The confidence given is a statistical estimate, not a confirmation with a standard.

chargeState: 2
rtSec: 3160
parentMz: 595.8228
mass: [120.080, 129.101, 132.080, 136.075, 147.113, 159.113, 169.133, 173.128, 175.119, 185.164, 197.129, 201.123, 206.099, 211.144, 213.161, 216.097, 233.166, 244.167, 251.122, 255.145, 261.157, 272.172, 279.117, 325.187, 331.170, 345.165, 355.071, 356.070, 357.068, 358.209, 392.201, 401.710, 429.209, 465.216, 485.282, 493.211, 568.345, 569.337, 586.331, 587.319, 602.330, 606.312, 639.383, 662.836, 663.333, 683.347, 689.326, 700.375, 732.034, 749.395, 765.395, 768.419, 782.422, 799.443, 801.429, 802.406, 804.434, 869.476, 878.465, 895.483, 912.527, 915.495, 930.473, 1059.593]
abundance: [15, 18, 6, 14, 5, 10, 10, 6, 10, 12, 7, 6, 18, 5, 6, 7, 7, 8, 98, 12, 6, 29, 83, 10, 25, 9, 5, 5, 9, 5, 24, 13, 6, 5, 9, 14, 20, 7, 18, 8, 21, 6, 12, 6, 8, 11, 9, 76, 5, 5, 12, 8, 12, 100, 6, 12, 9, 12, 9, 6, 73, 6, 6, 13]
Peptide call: MFIVNTNVPR 0.99
Precursor mass error: +2.8 ppm
Intensity explained: 62%
Backbone bonds with an ion: 8 of 9
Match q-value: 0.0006
Source protein: Macrophage migration inhibitory factor (MIF, P14174)
Protein's organism: Homo sapiens
Order taken from the database: N7-V8
Peak identities: F immonium at 120.080; internal-VP-CO at 169.133; y1 at 175.119; internal-IV-CO at 185.164; internal-VP at 197.129; internal-IV at 213.161; internal-NT at 216.097; a2 at 251.122; y2-NH3 at 255.145; y2 at 272.172; b2 at 279.117; b3 at 392.201; internal-VNTN at 429.209; y4 at 485.282; y5 at 586.331; y6-NH3 at 683.347; b6-NH3 at 689.326; y6 at 700.375; y7-NH3 at 782.422; y7 at 799.443; y8 at 912.527; y9 at 1059.593

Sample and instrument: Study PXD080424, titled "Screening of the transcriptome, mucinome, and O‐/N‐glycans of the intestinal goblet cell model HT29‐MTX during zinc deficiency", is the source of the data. The sample was prepared from Homo sapiens. The proteins had been digested by trypsin. Instrument: Orbitrap Eclipse, HCD.